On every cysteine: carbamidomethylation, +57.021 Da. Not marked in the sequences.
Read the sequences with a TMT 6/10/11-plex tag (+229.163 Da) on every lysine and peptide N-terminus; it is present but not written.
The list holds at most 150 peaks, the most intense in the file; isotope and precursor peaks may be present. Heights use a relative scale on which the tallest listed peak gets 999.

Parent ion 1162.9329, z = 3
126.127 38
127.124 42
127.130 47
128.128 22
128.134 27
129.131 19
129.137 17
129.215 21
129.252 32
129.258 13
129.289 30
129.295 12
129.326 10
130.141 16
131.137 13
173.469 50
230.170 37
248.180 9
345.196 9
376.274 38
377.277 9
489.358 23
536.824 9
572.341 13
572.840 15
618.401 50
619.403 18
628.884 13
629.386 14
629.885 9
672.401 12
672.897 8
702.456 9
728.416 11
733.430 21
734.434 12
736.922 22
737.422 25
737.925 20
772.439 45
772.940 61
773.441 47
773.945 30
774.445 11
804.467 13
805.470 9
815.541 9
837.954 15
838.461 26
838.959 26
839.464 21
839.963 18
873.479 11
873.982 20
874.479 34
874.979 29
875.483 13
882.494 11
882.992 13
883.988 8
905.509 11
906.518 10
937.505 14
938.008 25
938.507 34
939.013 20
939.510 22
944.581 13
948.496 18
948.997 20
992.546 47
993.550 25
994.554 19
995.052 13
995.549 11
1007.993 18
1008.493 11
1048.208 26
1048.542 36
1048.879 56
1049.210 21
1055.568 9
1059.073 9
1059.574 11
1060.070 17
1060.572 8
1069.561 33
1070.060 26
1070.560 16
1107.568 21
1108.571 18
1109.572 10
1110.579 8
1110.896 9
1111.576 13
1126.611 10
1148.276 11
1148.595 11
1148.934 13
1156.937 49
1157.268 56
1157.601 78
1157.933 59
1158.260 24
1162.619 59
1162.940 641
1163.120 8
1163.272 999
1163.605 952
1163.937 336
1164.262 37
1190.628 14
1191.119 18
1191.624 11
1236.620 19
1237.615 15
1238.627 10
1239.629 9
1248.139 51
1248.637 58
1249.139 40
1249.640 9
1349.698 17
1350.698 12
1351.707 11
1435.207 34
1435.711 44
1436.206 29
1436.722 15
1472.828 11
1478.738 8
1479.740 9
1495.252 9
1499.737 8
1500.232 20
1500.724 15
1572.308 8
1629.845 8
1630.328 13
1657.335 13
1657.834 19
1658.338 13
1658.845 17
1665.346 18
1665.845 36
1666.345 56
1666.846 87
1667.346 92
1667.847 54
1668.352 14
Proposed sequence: DKIEQALSEAMAQLEIEDSTADELK and a sodium ion in place of a proton (+21.982 Da), position not fixed by the fragments - 90%
Protein: Ribosome-associated molecular chaperone SSB1 (SSB1, G0SCU5)
Position in protein: 573-597
Ion assignments: reporter (126.13), reporter (127.12), reporter (127.13), reporter (128.13), reporter (128.13), reporter (129.13), reporter (129.14), reporter (130.14), reporter (131.14), tag ion (230.17), b_1 (345.20), y_1 (376.27), y_1 isotope (377.28), y_2 (489.36), b_5 2+ (536.82), b_6 2+ (572.34), b_6 2+ isotope (572.84), y_3 (618.40), y_3 isotope (619.40), b_7 2+ (628.88), b_7 2+ isotope (629.39), b_7 2+ 2nd isotope (629.89), b_8 2+ (672.40), b_8 2+ isotope (672.90), b_2 (702.46), b_9-NH3 2+ (728.42), y_4 (733.43), y_4 isotope (734.43), b_9 2+ (736.92), b_9 2+ isotope (737.42), b_9 2+ 2nd isotope (737.93), b_10 2+ (772.44), b_10 2+ isotope (772.94), b_10 2+ 2nd isotope (773.44), b_10 2+ 3rd isotope (773.95), y_5 (804.47), y_5 isotope (805.47), b_3 (815.54), b_11 2+ (837.95), b_11 2+ isotope (838.46), b_11 2+ 2nd isotope (838.96), b_11 2+ 3rd isotope (839.46), b_12 2+ (873.48), b_12 2+ isotope (873.98), b_12 2+ 2nd isotope (874.48), b_12 2+ 3rd isotope (874.98), y_6 (905.51), y_6 isotope (906.52), b_13 2+ (937.51), b_13 2+ isotope (938.01), b_13 2+ 2nd isotope (938.51), b_13 2+ 3rd isotope (939.01), b_4 (944.58), y_7 (992.55), y_7 isotope (993.55), y_7 2nd isotope (994.55), y_7 3rd isotope (995.55), y_16 2+ (1007.99), y_16 2+ isotope (1008.49), y_24 3+ (1048.21), y_24 3+ isotope (1048.54), y_24 3+ 2nd isotope (1048.88), y_24 3+ 3rd isotope (1049.21), b_15 2+ (1069.56), b_15 2+ isotope (1070.06), b_15 2+ 2nd isotope (1070.56), y_8 (1107.57), y_8 isotope (1108.57), y_8 2nd isotope (1109.57), y_8 3rd isotope (1110.58), precursor-H2O 3+ (1156.94), precursor-H2O 3+ isotope (1157.27), precursor-H2O 3+ 2nd isotope (1157.60), precursor-H2O 3+ 3rd isotope (1157.93), precursor 3+ (1162.94), precursor 3+ isotope (1163.27), precursor 3+ 2nd isotope (1163.61), precursor 3+ 3rd isotope (1163.94), b_17 2+ (1190.63), b_17 2+ isotope (1191.12), b_17 2+ 2nd isotope (1191.62), y_9 (1236.62), y_9 isotope (1237.62), y_9 2nd isotope (1238.63), y_9 3rd isotope (1239.63), b_18 2+ (1248.14), b_18 2+ isotope (1248.64), b_18 2+ 2nd isotope (1249.14), b_18 2+ 3rd isotope (1249.64), y_10 (1349.70), y_10 isotope (1350.70), y_10 2nd isotope (1351.71), b_22 2+ (1435.21), b_22 2+ isotope (1435.71), b_22 2+ 2nd isotope (1436.21), b_9 (1472.83), b_23 2+ (1499.74), b_23 2+ isotope (1500.23), b_23 2+ 2nd isotope (1500.72)

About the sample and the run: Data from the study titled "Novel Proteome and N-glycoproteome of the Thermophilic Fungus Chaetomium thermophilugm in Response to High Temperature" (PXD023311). Species sampled: Thermochaetoides thermophila. Sample details: strain: CGMCC 3.17990; material: mycelium; medium: CCM medium; time: 3 days growth; temperature: 30, 50 and 55 °C mixed in one TMT set; fraction: 13. Peptides were produced with trypsin as the protease. The instrument in this experiment was Q Exactive Plus; ions were fragmented by HCD.